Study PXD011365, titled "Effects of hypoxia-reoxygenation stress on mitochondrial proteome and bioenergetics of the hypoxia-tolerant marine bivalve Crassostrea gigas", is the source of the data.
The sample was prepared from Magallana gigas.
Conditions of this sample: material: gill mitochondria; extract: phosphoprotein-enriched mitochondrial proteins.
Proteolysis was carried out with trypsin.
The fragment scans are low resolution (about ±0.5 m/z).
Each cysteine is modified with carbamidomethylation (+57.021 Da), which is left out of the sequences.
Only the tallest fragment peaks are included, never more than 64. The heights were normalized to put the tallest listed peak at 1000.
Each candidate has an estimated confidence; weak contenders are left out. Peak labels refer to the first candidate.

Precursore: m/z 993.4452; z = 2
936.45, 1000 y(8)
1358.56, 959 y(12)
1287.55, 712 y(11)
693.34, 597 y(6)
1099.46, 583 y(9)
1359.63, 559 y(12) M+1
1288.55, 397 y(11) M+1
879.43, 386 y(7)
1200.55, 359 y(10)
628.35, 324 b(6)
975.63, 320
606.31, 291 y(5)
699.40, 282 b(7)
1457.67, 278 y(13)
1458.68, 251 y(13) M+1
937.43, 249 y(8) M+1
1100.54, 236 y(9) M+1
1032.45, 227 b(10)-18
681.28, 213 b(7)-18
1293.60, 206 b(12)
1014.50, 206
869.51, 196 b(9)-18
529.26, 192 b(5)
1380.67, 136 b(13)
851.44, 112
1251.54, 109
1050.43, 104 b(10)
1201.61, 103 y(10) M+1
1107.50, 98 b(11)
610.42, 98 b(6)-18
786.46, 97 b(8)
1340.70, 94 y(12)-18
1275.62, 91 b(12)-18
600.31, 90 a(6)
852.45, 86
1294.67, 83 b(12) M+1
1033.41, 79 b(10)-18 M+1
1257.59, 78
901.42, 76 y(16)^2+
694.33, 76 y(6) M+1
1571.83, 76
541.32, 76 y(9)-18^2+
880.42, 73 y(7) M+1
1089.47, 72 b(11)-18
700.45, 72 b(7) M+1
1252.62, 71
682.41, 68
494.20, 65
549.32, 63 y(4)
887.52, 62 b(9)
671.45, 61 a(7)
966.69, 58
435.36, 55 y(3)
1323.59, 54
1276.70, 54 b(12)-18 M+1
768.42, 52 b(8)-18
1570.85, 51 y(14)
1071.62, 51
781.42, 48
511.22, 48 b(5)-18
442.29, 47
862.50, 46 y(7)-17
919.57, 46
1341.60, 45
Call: SPCALVASTYGWSGNMER
Estimated confidence: 99%
Modifications: only the fixed ones
Monoisotopic mass: 1984.8771 Da
Error: -0.6 ppm
Bonds covered: 13 of 17